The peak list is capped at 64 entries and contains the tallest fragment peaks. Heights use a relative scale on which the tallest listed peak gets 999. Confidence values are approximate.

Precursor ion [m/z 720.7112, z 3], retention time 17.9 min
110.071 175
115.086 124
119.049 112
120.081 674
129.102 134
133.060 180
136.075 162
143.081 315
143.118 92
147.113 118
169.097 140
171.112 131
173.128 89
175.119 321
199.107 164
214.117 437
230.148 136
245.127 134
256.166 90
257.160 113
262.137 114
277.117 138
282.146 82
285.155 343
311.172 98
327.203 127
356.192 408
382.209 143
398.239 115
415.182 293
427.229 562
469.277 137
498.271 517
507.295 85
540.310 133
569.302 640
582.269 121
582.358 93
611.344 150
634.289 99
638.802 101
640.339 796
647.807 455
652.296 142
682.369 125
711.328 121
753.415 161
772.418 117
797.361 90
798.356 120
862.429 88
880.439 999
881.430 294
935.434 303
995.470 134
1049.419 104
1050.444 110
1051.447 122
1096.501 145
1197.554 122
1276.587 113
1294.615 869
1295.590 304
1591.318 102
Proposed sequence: AAAAAAAAALIPTTDPTTTFADK
Chance of being right: 99%
Calculated mass: 2159.1110 Da
Precursor error: +0.4 ppm
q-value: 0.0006
Source protein: Eukaryotic translation initiation factor 5B (eif5b, Q54XP6)
Residues the ladder does not order: P16-A21
Assignments: {"y1": 147.113, "y2": 262.137, "y8": 880.439, "y9": 995.470, "y10": 1096.501, "y11": 1197.554, "y12": 1294.615, "y12(2+)": 647.807, "b2": 143.081, "b3": 214.117, "b4": 285.155, "b5": 356.192, "b6": 427.229, "b7": 498.271, "b8": 569.302, "b9": 640.339, "b10": 753.415, "y1-18": 129.102, "y5-18(2+)": 282.146, "y8-18": 862.429, "y12-18": 1276.587, "y12-18(2+)": 638.802, "a2": 115.086, "a4": 257.160, "internal PT-28": 171.112, "internal PT": 199.107, "internal AAL": 256.166, "internal AAAL": 327.203, "internal PTTD": 415.182, "imm. F": 120.081}

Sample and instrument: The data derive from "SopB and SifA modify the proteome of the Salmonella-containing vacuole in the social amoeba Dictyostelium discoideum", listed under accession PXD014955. Species in the dataset: Dictyostelium discoideum and Salmonella enterica subsp. enterica serovar Typhimurium str. 14028S. Vacuole-enriched fractions run on NuPAGE 4-12% gel, each lane cut into 10 slices, reduced, alkylated, in-gel trypsin digestion, C18 desalting; nano-LC (EASY-nLC 1000, 15 cm C18, 30 min gradient) on Q Exactive Plus, DDA top-10 HCD. Experimental condition: fraction: gel slice 1. The protease used was trypsin. The data were collected using HCD fragmentation.